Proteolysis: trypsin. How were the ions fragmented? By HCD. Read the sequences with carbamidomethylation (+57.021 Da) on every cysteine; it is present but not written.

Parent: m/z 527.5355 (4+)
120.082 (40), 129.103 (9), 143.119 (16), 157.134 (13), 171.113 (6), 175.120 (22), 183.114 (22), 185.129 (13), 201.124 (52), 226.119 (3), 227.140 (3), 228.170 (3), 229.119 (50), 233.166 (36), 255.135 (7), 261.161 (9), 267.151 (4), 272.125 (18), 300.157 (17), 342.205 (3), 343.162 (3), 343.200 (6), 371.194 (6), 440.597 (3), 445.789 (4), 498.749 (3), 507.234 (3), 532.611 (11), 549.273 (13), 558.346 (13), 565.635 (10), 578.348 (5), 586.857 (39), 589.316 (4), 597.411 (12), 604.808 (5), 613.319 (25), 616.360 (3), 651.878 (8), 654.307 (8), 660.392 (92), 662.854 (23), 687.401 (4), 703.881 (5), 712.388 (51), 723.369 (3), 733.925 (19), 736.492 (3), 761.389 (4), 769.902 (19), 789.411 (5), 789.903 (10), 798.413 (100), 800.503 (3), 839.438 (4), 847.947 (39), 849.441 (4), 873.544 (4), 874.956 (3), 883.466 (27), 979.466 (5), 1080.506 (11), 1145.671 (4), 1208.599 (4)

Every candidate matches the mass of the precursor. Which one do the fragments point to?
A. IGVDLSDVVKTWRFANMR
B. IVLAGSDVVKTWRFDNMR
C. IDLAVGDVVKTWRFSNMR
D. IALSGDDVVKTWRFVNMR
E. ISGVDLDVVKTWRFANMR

C, IDLAVGDVVKTWRFSNMR.

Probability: 99%
Fragment matches:
175.12,y1
507.23,y4
654.31,y5
498.75,y7++
549.27,y8++
613.32,y9++
662.85,y10++
712.39,y11++
769.90,y12++
798.41,y13++
532.61,y13+++
847.95,y14++
565.64,y14+++
883.47,y15++
589.32,y15+++
229.12,b2
342.21,b3
979.47,y7-NH3
1080.51,y8-NH3
1208.60,y9-NH3
604.81,y9-NH3++
703.88,y11-NH3++
761.39,y12-NH3++
789.41,y13-H2O++
789.90,y13-NH3++
839.44,y14-NH3++
874.96,y15-NH3++
201.12,a2
143.12,int. AV-CO
157.13,int. LA-CO
171.11,int. AV
185.13,int. LA
228.17,int. VK
272.13,int. VGD
300.16,int. DLA
343.16,int. AVGD
371.19,int. VGDV
120.08,immonium F